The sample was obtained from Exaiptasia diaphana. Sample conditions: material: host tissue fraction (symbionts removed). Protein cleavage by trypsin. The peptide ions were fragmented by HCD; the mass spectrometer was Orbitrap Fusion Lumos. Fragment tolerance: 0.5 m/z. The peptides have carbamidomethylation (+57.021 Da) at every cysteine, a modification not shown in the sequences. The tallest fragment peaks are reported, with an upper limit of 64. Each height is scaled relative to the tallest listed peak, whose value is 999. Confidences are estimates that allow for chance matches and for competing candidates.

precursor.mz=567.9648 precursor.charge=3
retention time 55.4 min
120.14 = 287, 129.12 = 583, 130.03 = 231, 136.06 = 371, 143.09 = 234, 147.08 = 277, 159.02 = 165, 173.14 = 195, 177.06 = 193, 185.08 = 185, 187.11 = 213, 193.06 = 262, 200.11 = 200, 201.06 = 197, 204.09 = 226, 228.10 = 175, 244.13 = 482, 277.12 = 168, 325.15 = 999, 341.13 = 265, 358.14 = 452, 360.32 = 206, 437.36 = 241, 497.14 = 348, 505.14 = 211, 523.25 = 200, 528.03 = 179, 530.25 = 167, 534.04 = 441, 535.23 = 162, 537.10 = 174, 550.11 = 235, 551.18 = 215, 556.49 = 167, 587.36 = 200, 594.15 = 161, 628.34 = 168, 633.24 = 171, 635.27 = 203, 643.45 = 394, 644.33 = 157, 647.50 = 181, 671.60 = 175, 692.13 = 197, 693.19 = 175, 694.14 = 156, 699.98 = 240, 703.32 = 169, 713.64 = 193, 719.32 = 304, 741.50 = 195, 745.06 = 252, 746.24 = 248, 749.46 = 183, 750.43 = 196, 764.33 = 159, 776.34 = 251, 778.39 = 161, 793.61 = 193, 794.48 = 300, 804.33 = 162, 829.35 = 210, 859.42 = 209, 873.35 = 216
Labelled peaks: 147.08 y1 | 523.25 y4 | 719.32 y6 | 360.32 y6^2 | 776.34 y7 | 873.35 y8 | 437.36 y8^2 | 692.13 y13^2 | 741.50 y14^2 | 528.03 b5 | 829.35 b8 | 778.39 b15^2 | 129.12 y1-H2O | 277.12 y2-NH3 | 193.06 a2 | 120.14 imm(F) | 136.06 imm(Y)
Call: GYVAHPGFPGPVTQFK
Confidence: 99%
Mods: none
Chemical formula: C82H116N20O20
Theoretical neutral mass: 1700.8675 Da
Precursor mass error: +3.0 ppm
Matched intensity: 28%
Bonds covered: 8 of 15
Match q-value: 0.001
Protein match: CUB and zona pellucida-like domain-containing protein 1 (A0A913YRR3)
Organism: Exaiptasia diaphana
Neutral mass: 1700.873 Da